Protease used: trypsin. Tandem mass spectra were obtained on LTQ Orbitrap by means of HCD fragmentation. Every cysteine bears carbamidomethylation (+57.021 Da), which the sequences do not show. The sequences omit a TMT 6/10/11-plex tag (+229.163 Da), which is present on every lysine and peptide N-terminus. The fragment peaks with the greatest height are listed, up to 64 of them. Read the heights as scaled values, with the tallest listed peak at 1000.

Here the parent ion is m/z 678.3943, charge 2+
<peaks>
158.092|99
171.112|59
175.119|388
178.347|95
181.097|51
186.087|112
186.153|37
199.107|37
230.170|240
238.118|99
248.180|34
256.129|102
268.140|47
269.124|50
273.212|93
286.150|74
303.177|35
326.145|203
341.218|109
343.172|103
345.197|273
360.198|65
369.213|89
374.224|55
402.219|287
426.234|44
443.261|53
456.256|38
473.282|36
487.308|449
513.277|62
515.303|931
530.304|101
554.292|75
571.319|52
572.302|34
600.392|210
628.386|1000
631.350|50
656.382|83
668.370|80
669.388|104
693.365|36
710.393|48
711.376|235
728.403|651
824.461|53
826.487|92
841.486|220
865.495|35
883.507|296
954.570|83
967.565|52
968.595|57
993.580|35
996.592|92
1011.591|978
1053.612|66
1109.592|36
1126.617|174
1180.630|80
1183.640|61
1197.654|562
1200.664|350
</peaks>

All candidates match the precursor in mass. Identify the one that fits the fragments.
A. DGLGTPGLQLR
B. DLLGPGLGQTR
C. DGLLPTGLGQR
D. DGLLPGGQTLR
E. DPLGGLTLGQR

C. The matched b and y ions number 7 for A, 6 for B, 18 for C, 10 for D and 10 for E.

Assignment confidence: almost certain
Identified fragments: 628.39 (b(4)), 1011.59 (y(10)), 515.30 (b(3)), 728.40 (y(7)), 487.31 (a(3)), 175.12 (y(1)), 883.51 (b(7)), 402.22 (b(2)), 345.20 (b(1)), 230.17 (intact tag), 711.38 (y(7)-NH3), 841.49 (y(8)), 600.39 (a(4)), 186.09 (internal GQ), 669.39 (parent-H2O(2+)), 343.17 (y(3)-NH3), 256.13 (internal PTG), 530.30 (y(5)), 158.09 (y(1)-NH3), 238.12 (internal PTG-H2O), 826.49 (b(6)), 996.59 (b(8)), 369.21 (internal LPTG), 954.57 (y(9)), 554.29 (internal PTGLGQ), 286.15 (y(2)-NH3), 1053.61 (b(9)), 360.20 (y(3)), 513.28 (y(5)-NH3), 171.11 (internal GL), 968.60 (a(8)), 374.22 (a(2)), 824.46 (y(8)-NH3), 181.10 (internal PT-H2O), 631.35 (y(6)), 710.39 (y(7)-H2O), 426.23 (internal PTGLG), 456.26 (y(4)-NH3), 199.11 (internal PT), 473.28 (y(4)), 993.58 (y(10)-H2O), 303.18 (y(2)), 865.50 (b(7)-H2O)